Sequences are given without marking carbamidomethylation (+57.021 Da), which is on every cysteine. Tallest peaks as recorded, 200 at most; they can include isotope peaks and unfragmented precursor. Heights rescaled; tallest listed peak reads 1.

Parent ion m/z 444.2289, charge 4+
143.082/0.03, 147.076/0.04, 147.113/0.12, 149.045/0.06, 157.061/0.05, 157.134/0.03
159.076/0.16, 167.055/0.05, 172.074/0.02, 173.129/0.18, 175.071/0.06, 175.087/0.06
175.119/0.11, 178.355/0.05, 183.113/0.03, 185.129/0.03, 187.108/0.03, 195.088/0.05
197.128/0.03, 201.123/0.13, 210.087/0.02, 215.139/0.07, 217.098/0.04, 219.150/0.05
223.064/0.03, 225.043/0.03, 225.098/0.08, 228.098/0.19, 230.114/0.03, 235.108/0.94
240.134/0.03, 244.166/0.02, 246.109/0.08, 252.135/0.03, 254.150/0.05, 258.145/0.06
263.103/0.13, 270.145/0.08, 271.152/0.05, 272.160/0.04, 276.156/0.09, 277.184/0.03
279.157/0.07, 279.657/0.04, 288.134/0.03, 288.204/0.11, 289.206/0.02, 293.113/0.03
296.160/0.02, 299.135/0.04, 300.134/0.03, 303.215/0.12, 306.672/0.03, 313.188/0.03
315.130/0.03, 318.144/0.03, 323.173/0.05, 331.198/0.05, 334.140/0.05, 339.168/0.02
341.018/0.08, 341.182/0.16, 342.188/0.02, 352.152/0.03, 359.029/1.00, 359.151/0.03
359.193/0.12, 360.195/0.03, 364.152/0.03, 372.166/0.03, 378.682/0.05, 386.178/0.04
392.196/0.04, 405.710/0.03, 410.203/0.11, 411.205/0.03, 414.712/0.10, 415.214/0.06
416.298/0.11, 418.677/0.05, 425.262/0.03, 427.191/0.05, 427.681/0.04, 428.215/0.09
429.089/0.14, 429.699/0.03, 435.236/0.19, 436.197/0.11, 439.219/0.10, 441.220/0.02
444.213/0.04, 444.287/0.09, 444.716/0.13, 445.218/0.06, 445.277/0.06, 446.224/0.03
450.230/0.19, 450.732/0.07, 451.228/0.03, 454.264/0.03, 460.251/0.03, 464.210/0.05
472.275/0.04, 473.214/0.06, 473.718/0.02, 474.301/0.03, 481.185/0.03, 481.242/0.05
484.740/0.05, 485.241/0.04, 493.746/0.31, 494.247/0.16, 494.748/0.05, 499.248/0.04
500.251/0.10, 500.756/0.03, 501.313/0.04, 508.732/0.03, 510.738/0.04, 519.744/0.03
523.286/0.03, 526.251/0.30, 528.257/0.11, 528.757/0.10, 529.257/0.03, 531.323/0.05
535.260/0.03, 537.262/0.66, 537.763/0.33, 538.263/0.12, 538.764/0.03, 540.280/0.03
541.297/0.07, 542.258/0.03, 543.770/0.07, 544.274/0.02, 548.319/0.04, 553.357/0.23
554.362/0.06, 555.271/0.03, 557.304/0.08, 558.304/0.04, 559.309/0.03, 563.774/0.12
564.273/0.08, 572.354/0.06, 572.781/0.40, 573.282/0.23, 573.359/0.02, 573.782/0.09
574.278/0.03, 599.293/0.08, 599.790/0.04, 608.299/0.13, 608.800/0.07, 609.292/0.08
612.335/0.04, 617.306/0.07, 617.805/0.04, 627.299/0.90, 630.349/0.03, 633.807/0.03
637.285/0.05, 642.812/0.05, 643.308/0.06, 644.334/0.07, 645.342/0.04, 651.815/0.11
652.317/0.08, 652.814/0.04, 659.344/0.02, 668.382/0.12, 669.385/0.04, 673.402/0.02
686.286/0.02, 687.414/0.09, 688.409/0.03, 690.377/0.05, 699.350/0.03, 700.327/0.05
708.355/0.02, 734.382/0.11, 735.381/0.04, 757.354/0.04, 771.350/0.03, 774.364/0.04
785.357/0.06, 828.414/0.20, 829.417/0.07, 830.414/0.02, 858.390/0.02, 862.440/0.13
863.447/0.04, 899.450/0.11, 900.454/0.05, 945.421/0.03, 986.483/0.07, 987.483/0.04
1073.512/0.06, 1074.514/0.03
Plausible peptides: no peptide assigned
Seems to contain ions of: DFTSYEK (2+), giving y1 147.11, b2 263.10, y2 276.16, b3 364.15, y3 439.22, y4 526.25, y5 627.30, y6 774.36

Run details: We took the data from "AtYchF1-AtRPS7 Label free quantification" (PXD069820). Sample source (organism): Arabidopsis thaliana. The sample: material: whole seedlings; time: 11 days old. Proteins were proteolysed with trypsin. Acquired on Orbitrap Fusion Lumos with HCD.